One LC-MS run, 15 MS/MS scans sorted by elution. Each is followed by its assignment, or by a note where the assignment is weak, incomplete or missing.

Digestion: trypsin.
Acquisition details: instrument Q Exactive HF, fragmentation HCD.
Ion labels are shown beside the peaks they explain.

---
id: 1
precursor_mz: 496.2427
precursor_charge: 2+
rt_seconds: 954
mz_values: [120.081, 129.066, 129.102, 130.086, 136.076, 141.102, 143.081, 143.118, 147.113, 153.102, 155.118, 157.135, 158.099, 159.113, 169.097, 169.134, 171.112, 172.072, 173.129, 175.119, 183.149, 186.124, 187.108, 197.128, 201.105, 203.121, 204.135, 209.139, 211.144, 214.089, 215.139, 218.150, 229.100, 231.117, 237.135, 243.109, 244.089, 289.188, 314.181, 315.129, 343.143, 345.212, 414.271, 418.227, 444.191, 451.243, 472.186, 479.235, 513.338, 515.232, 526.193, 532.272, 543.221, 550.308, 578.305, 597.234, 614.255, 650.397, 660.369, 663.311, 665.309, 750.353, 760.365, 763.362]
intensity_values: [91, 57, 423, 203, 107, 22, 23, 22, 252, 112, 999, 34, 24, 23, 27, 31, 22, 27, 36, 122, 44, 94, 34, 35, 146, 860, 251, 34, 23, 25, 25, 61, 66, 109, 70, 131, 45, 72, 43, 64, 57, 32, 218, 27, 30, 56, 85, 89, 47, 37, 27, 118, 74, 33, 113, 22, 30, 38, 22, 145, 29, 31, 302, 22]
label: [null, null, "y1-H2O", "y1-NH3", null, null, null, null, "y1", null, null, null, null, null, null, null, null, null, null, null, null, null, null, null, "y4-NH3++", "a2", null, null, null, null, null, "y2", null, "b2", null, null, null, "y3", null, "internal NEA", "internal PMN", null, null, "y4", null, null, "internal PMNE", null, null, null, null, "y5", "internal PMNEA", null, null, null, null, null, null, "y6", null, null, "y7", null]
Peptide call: VMPMNEAAK selected as M+1
ID confidence: almost certain, 99%
Other contenders: none
Modified residues: none
Calculated mass: 989.4674 Da
Matched intensity: 46%

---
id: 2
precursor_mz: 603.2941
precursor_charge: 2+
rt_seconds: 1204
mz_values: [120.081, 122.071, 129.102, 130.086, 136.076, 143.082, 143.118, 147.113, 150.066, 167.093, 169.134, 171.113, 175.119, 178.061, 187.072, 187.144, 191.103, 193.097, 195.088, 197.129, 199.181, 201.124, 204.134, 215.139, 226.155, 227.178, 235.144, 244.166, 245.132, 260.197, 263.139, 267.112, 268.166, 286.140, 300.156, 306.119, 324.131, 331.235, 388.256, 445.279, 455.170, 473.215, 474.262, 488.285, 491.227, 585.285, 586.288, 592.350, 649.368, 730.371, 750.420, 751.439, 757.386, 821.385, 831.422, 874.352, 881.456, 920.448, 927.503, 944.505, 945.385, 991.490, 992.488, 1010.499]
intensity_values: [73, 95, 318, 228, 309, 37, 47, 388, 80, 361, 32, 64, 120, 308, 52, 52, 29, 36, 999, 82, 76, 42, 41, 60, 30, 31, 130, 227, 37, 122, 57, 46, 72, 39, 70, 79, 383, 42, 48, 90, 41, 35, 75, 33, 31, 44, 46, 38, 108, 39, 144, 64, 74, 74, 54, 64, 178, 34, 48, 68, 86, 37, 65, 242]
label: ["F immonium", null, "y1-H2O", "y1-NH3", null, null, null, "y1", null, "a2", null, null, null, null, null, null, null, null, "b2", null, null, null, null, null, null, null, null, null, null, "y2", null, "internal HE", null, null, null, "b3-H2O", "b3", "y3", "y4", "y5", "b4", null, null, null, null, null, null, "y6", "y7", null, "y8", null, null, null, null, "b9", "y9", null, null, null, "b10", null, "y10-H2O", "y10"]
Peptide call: GHEMTGFGGAIK selected as M+1
ID confidence: almost certain, 99%
Other contenders: none
Modified residues: none
Calculated mass: 1203.5706 Da
Matched intensity: 58%

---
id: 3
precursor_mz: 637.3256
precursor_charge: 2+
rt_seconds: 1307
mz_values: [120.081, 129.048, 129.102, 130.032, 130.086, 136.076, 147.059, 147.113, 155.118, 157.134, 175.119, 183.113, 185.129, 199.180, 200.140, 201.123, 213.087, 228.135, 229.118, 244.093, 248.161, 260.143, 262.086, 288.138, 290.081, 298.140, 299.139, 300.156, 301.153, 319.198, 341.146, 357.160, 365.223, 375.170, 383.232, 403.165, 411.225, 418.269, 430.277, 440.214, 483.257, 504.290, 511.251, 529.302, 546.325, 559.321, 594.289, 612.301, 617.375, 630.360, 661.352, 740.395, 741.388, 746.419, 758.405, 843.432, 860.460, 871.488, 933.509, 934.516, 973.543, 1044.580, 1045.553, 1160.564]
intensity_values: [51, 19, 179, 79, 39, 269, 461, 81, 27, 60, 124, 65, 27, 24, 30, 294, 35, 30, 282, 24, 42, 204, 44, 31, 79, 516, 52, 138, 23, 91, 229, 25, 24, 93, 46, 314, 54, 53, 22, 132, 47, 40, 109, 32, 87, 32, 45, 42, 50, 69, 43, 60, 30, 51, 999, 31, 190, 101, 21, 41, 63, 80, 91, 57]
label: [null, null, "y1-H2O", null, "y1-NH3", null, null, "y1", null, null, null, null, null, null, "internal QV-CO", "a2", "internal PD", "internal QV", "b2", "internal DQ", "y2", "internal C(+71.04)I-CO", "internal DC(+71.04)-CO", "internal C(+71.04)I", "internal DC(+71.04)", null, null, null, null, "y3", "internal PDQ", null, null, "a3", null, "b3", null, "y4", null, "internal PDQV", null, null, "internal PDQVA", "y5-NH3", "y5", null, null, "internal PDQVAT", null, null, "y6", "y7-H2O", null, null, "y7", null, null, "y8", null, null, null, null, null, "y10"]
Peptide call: IDC(+71.04)IPDQVATK
ID confidence: more likely than not, 75%
Other contenders: none

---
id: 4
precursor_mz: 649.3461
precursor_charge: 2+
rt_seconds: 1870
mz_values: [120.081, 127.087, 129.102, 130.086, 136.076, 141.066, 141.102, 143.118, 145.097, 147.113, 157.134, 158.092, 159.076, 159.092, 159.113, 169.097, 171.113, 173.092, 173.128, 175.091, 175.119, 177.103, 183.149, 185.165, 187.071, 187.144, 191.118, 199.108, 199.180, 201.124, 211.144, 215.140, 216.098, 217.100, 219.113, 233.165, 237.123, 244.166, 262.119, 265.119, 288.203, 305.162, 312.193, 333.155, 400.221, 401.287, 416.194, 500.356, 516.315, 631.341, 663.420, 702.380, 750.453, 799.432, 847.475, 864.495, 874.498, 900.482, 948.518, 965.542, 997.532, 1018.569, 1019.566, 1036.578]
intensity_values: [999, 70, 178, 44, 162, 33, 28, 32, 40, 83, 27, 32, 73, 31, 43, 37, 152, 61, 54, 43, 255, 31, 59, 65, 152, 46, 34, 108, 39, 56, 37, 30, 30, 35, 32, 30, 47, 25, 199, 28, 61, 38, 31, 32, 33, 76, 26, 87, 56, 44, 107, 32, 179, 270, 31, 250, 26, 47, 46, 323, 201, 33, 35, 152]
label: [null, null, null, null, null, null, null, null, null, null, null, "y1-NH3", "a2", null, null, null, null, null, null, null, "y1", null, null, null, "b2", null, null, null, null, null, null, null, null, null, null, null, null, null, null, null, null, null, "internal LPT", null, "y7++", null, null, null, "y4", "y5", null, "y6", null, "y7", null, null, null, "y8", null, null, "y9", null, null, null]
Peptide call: GELPTPADVIER selected as M+1
ID confidence: almost certain, 98%
Other contenders: none
Modified residues: none
Calculated mass: 1295.6721 Da
Matched intensity: 21%

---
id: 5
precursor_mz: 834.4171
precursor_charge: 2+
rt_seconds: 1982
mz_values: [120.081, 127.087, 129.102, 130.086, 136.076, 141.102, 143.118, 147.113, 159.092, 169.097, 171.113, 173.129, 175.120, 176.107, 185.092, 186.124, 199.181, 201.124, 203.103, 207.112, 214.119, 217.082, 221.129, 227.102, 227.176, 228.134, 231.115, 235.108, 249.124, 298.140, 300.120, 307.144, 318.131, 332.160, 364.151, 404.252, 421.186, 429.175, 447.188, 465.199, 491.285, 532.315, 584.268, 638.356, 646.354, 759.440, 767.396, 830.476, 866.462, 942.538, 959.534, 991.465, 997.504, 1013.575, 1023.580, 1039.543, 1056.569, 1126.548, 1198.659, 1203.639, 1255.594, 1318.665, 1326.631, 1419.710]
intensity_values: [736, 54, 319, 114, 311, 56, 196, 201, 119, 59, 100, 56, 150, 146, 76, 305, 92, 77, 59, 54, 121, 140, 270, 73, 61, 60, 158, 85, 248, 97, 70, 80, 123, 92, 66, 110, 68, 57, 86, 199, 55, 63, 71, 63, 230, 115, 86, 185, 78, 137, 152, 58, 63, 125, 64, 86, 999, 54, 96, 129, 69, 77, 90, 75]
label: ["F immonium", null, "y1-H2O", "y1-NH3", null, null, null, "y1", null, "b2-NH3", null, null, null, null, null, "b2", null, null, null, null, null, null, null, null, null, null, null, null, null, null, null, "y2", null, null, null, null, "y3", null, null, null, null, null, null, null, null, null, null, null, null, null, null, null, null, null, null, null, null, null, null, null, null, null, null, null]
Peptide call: KGVC(+57.02)IDVEVFVNC(+57.02)K selected as M+1
ID confidence: about even, 60%
Other contenders: none

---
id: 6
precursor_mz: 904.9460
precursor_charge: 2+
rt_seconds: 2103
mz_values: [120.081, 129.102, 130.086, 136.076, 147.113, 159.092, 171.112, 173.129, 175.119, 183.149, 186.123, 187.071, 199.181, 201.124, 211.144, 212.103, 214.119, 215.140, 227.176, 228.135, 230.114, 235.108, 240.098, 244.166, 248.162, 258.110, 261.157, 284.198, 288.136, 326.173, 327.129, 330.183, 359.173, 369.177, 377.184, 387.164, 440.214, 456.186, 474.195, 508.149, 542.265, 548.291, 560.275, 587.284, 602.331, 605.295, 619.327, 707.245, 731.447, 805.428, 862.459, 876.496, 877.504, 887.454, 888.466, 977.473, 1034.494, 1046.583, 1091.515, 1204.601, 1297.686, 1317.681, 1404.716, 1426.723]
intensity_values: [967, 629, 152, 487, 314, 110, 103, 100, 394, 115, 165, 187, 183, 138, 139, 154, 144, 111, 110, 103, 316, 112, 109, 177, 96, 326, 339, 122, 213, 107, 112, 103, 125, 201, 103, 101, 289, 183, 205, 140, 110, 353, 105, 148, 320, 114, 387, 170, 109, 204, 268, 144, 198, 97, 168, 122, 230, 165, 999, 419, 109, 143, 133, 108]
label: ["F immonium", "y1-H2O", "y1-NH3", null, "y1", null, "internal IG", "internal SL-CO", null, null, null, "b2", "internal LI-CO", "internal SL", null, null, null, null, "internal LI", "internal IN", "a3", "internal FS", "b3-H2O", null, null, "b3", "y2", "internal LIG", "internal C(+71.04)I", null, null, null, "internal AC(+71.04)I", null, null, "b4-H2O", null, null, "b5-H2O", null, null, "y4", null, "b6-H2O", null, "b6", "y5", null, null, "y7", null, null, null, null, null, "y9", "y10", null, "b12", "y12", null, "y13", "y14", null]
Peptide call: EGAFSLIGGGDSVAC(+71.04)INK
ID confidence: more likely than not, 75%
Other contenders: none

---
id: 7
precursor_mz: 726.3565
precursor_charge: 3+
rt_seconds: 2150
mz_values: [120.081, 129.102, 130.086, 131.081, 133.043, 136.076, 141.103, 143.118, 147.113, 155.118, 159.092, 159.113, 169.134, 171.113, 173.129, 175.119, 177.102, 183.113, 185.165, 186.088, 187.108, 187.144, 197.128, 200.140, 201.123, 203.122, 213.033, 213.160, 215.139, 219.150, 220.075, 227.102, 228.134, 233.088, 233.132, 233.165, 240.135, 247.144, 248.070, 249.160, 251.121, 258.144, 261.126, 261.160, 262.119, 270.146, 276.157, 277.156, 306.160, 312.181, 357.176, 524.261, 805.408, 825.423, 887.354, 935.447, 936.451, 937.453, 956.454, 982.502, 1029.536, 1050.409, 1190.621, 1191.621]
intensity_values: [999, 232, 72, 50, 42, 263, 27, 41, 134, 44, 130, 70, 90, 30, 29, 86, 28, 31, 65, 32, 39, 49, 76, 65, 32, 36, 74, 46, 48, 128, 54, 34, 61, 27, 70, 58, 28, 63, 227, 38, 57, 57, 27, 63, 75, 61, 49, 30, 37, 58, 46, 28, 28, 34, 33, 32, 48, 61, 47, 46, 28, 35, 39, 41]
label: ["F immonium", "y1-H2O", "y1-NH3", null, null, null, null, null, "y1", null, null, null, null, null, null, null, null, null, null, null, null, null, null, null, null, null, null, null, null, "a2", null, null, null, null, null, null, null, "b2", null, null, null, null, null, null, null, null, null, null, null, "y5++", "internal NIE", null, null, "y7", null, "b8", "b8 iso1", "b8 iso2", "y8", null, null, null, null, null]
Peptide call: VFFNIEANANVMSDKFNSK selected as M+2
ID confidence: more likely than not, 65%
Other contenders: none

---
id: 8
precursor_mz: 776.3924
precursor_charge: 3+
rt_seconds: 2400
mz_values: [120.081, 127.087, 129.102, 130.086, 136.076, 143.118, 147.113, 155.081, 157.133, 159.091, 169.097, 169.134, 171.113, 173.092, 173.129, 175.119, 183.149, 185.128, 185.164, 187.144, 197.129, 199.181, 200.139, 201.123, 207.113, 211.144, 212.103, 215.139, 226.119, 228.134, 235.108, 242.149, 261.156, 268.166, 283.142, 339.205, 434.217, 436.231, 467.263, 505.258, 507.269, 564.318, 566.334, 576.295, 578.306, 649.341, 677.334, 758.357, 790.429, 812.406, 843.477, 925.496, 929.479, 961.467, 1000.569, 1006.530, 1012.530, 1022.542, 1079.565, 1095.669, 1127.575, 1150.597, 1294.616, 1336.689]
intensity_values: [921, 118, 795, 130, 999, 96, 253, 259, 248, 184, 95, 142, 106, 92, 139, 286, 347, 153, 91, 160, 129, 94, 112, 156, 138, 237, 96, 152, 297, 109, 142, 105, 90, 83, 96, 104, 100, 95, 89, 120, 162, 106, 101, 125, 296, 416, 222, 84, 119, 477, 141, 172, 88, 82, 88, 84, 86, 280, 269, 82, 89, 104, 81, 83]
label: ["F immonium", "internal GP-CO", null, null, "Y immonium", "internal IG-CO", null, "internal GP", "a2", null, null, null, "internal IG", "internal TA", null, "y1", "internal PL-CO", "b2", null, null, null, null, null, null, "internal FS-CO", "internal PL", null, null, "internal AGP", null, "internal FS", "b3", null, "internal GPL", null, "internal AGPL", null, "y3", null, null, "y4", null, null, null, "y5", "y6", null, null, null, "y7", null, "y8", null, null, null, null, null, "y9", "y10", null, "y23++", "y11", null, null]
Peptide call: AIGTAFSENVGGAAGPLYAAAFNR selected as M+2
ID confidence: highly likely, 95%
Other contenders: none
Modified residues: none
Calculated mass: 2324.1549 Da
Matched intensity: 59%

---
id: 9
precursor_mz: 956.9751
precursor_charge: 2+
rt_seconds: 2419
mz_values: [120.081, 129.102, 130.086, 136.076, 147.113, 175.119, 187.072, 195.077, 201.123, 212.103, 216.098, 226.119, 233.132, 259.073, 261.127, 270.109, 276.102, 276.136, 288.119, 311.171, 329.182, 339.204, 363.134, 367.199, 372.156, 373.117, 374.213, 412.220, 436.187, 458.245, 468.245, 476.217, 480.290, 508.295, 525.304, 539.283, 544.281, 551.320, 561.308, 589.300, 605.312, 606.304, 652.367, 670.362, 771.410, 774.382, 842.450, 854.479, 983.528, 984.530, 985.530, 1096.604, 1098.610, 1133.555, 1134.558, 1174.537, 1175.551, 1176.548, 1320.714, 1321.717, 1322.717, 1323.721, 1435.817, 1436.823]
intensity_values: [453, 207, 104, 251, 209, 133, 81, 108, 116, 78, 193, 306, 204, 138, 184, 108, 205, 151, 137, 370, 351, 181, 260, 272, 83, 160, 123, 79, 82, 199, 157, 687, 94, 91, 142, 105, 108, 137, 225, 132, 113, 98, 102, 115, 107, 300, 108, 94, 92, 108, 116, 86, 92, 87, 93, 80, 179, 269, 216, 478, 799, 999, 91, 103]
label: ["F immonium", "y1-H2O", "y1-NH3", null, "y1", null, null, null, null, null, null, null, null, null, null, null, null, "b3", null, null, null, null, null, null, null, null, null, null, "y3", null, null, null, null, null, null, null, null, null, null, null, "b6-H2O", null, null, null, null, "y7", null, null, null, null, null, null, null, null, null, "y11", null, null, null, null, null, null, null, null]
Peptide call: AGFFLSIPSTDPAAVC(+57.02)EK selected as M+3
ID confidence: more likely than not, 70%
Other contenders: none

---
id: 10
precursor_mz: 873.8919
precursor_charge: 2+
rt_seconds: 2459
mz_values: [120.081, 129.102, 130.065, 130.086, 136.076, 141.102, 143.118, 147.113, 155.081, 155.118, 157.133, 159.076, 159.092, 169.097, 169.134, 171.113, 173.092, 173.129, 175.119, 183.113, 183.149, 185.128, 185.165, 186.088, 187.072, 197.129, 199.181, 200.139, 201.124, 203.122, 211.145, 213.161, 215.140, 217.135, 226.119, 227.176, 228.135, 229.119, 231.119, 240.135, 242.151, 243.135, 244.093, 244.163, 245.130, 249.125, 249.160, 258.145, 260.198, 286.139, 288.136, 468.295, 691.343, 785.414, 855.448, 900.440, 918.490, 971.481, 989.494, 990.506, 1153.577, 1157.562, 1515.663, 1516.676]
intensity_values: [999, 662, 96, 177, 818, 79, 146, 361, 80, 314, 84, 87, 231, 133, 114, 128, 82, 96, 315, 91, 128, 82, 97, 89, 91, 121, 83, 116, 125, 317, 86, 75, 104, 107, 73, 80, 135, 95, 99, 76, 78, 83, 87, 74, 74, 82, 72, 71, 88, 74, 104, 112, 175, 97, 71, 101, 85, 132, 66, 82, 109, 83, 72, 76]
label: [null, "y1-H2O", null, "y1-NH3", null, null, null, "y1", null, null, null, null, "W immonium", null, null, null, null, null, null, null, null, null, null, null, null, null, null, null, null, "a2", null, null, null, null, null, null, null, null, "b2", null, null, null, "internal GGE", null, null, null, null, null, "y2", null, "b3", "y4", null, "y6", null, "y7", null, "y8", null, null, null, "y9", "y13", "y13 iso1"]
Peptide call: VMGGEDWADWMHALK selected as M+1
ID confidence: almost certain, 99%
Other contenders: none
Modified residues: none
Calculated mass: 1744.7701 Da
Matched intensity: 30%

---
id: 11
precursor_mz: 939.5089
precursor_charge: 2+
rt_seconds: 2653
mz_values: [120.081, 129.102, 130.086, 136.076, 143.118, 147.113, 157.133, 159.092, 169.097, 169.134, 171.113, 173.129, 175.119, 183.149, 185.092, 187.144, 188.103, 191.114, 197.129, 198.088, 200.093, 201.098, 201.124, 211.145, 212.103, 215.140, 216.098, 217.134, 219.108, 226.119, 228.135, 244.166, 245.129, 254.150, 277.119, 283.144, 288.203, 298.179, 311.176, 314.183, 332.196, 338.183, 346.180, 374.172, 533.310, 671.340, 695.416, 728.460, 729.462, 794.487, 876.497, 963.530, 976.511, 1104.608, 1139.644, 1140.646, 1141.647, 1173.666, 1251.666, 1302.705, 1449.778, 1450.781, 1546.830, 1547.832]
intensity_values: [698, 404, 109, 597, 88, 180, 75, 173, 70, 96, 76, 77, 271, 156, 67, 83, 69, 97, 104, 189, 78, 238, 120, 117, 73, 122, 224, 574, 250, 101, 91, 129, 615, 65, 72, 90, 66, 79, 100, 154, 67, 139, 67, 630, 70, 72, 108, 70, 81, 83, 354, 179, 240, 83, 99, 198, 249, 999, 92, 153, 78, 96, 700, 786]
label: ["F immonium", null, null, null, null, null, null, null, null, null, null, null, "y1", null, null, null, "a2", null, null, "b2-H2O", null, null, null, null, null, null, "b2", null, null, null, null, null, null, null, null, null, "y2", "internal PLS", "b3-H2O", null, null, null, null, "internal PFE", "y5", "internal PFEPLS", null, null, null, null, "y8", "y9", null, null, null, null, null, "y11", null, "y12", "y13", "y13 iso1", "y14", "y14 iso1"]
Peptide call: NTIPFEPLSPFVTSGIR selected as M+3
ID confidence: almost certain, 99%
Other contenders: none
Modified residues: none
Calculated mass: 1873.9938 Da
Matched intensity: 46%

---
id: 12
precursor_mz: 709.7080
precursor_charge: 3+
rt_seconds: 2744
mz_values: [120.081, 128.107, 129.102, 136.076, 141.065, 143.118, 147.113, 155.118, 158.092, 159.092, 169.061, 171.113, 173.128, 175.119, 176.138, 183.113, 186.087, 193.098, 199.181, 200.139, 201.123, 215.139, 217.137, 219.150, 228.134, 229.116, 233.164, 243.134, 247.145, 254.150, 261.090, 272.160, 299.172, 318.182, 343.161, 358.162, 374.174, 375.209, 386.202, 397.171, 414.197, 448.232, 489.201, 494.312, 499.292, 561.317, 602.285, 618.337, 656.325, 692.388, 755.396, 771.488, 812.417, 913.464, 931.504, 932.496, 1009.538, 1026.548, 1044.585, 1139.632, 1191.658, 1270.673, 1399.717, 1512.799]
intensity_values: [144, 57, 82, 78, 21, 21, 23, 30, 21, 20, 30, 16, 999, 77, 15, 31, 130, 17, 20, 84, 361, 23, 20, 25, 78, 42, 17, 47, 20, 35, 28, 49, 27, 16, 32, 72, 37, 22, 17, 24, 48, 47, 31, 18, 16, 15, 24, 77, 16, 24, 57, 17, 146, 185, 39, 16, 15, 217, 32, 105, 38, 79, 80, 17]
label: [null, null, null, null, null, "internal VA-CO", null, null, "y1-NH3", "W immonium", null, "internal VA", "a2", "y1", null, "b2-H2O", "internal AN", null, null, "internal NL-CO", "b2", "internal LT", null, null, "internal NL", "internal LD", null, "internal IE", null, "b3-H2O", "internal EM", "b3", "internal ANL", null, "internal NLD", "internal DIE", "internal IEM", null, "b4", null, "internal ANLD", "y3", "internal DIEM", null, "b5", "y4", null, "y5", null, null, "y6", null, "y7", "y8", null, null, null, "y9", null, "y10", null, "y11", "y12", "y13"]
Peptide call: TVANLDIEMILTGHGISWR selected as M+1
ID confidence: almost certain, 99%
Other contenders: none
Modified residues: none
Calculated mass: 2125.0990 Da
Matched intensity: 79%

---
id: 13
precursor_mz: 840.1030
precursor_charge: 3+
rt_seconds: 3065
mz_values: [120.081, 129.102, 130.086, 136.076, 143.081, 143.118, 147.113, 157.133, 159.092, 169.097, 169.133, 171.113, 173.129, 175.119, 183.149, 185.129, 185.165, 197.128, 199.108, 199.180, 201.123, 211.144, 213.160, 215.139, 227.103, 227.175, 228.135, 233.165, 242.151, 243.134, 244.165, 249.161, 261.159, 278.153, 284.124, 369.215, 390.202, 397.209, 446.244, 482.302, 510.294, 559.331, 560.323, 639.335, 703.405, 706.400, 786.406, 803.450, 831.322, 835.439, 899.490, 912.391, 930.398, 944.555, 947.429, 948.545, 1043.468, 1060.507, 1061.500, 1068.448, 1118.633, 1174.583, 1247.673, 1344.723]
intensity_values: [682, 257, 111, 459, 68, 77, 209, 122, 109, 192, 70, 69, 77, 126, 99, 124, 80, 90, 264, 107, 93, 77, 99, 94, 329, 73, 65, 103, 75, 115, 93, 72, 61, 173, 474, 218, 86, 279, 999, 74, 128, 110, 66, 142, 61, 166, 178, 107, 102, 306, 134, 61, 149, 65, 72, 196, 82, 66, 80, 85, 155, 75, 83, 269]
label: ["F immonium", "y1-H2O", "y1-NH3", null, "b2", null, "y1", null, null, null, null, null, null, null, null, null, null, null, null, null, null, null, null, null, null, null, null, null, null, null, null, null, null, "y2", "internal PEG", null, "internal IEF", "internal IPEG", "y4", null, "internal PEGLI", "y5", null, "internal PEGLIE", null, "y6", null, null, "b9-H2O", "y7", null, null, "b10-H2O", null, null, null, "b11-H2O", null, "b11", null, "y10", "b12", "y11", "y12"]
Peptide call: AADGN(+0.98)NFGTVLIPEGLIEFIPAMK
ID confidence: about even, 40%
Other contenders: AADGNN(+0.98)FGTVLIPEGLIEFIPAMK [about even, 40%]

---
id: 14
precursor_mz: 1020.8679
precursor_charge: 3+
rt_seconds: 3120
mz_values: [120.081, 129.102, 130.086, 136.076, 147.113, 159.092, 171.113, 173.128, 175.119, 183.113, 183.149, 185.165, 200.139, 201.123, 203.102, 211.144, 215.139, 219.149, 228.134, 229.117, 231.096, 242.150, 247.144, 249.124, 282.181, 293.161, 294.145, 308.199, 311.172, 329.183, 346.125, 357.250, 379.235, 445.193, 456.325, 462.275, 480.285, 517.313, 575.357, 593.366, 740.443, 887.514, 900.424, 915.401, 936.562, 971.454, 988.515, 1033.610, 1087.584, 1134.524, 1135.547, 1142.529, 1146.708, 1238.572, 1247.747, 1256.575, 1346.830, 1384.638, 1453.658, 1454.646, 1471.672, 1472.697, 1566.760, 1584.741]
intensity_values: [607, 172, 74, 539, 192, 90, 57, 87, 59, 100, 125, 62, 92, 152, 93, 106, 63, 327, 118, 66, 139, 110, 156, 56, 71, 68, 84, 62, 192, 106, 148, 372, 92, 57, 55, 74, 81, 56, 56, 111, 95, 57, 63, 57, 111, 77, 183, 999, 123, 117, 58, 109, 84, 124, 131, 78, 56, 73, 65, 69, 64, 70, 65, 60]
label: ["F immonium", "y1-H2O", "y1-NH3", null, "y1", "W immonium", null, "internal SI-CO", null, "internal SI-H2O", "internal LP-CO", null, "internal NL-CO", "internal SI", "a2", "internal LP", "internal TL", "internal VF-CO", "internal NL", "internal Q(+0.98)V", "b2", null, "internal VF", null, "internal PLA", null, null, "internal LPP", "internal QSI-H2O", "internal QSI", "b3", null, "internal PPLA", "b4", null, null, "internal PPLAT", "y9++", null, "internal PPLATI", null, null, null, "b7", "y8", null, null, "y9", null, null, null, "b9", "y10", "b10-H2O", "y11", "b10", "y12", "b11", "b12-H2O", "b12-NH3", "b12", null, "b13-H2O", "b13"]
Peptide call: TEDVFWHNLNQSIQ(+0.98)VTLPPLATIFFK selected as M+1
ID confidence: more likely than not, 75%
Other contenders: TEDVFWHNLNQSIQVTLPPLATIFFK selected as M+2 [less likely, 15%]

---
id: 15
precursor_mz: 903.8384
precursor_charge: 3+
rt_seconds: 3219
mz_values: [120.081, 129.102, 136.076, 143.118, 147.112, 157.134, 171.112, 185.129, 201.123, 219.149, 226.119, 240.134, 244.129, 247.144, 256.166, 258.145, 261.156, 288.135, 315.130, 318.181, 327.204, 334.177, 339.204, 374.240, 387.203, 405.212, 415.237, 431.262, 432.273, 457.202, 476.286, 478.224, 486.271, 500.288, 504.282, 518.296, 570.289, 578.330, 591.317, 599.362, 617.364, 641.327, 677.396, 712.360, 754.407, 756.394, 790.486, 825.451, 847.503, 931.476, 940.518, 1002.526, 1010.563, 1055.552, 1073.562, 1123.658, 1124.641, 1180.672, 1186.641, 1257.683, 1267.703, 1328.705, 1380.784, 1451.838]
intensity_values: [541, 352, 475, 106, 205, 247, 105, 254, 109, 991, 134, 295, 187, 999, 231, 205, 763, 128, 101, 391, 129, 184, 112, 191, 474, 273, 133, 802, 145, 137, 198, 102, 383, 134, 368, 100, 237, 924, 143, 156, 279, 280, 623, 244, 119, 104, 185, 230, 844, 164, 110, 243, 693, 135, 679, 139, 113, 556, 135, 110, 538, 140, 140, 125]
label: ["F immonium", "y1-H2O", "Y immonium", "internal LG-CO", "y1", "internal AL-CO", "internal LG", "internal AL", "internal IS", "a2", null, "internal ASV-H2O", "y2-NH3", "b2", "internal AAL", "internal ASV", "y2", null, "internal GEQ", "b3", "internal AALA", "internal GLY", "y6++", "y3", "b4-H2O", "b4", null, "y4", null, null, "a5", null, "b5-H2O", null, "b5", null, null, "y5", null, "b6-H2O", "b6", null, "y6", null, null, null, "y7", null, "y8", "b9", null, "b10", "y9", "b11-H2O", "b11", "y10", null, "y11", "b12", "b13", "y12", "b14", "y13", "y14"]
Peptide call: VFASVLGEQAALAAISGLYGIVFGLNK selected as M+1
ID confidence: almost certain, 99%
Other contenders: none
Modified residues: none
Calculated mass: 2707.4949 Da
Matched intensity: 86%